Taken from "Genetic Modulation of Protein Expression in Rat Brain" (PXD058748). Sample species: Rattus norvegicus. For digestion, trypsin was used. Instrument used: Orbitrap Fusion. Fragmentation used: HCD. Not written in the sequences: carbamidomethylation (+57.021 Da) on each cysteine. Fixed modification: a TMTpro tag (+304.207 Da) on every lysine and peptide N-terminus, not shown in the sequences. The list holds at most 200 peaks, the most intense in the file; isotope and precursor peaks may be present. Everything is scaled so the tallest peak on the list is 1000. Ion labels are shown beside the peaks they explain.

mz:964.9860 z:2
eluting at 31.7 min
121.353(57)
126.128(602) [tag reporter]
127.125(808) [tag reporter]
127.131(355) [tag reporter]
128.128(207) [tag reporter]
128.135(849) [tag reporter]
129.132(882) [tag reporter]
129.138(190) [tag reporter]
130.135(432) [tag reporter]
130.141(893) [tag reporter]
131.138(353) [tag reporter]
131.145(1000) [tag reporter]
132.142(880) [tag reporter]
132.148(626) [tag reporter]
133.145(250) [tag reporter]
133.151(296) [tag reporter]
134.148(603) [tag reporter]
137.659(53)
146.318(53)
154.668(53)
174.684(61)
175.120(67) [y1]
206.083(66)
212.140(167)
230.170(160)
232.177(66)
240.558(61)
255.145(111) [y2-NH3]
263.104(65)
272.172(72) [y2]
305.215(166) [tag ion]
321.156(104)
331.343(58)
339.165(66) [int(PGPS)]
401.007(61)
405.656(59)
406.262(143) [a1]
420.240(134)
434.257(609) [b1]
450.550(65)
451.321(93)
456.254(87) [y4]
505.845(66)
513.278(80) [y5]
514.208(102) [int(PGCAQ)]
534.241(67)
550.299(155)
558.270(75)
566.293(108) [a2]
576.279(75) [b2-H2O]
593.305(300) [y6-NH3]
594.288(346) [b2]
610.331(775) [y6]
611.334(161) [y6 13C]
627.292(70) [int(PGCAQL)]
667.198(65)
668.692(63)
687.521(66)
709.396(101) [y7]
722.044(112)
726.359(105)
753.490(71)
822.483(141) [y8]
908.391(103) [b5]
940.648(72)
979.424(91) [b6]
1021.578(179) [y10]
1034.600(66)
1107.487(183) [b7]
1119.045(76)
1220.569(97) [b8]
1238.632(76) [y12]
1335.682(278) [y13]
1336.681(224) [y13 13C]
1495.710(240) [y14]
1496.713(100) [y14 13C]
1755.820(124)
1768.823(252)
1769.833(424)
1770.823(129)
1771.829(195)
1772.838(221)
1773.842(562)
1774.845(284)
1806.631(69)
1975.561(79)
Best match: ECPGCAQLVPGPSPR - 0.99
Modified residues: only the fixed ones
Mass error: +0.3 ppm
Matched intensity: 75%
Bond coverage: 12 of 14
Order not shown by the fragments: G4-C5, P12-S13